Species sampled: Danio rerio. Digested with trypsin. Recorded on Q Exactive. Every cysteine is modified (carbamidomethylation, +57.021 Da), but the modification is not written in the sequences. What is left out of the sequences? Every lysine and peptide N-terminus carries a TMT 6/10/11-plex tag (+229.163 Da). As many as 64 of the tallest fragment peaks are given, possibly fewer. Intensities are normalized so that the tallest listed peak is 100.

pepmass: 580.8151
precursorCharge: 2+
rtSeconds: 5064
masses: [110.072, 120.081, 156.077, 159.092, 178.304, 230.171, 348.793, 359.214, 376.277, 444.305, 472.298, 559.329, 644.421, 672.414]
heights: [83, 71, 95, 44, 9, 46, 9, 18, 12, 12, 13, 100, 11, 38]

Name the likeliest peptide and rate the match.
EISLWFH (prob. 0.98)

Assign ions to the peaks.
110.072 imm. H
120.081 imm. F
156.077 y1
159.092 imm. W
230.171 intact tag
359.214 b1
444.305 a2
472.298 b2
559.329 b3
644.421 a4
672.414 b4